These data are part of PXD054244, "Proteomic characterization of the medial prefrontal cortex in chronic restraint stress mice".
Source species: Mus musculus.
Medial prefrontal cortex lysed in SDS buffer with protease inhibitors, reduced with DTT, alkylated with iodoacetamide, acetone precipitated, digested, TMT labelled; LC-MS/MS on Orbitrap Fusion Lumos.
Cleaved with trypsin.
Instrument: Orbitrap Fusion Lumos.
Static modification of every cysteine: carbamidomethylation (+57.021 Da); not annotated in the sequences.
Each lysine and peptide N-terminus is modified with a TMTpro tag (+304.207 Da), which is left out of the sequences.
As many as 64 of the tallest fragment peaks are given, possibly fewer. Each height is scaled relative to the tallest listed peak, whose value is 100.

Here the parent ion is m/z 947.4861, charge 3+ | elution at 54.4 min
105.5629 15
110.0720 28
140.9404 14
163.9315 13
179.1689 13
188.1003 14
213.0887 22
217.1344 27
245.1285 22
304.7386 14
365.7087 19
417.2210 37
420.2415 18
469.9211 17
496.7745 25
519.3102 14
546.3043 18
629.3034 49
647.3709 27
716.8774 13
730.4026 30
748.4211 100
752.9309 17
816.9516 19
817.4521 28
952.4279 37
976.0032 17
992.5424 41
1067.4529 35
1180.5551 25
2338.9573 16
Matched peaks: 110.0720 [imm(H)], 213.0887 [int(PD)], 217.1344 [int(PF-CO)], 245.1285 [int(PF)], 417.2210 [y4], 420.2415 [b1], 519.3102 [b2], 629.3034 [y6], 647.3709 [b3], 730.4026 [b4-H2O], 748.4211 [b4], 952.4279 [y9], 992.5424 [b6], 1067.4529 [y10], 1180.5551 [y11]
Top candidate: DVQTPFVVELEVLDGHEPDGGQR, probability 0.90
Mods: only the fixed ones
Matched intensity: 65%
Cleavages seen: 10 of 22
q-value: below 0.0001